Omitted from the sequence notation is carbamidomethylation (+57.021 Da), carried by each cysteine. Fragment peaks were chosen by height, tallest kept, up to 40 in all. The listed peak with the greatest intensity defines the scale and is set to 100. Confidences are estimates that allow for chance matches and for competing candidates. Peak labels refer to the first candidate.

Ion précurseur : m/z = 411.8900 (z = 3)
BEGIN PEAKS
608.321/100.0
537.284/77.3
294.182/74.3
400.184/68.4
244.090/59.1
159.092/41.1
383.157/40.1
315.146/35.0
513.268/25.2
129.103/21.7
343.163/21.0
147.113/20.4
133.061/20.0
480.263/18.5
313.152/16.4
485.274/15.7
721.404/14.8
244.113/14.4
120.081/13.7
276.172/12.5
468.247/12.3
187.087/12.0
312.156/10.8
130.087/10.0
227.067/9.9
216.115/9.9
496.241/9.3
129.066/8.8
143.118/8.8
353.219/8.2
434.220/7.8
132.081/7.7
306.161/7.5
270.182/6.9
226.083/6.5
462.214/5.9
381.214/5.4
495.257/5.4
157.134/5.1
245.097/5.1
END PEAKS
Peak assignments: 147.11 y(1), 294.18 y(2), 480.26 y(3), 537.28 y(4), 608.32 y(5), 721.40 y(6), 244.09 b(2), 343.16 b(3), 400.18 b(4), 513.27 b(5), 129.10 y(1)-H2O, 130.09 y(1)-NH3, 276.17 y(2)-H2O, 226.08 b(2)-H2O, 227.07 b(2)-NH3, 383.16 b(4)-NH3, 495.26 b(5)-H2O, 496.24 b(5)-NH3, 485.27 a(5), 129.07 internal AG, 270.18 internal VGI, 315.15 internal AGW, 462.21 internal AGWF, 120.08 immonium F, 159.09 immonium W
Proposed sequence: DQVGILAGWFK, 0.90
Theoretical neutral mass: 1232.6554 Da; Precursor mass error: -5.8 ppm; Matched intensity: 83%; Bond coverage: 9 of 10; Protein match: Protein Smaug homolog 2 (SAMD4B, Q5PRF9); Position in protein: 5-15; Species: Homo sapiens; Observed mass: 1232.648 Da; Order not fixed by the main ion series: D1-Q2

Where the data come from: Sample from Homo sapiens. Proteolysis was carried out with trypsin. Method used for fragmentation: HCD.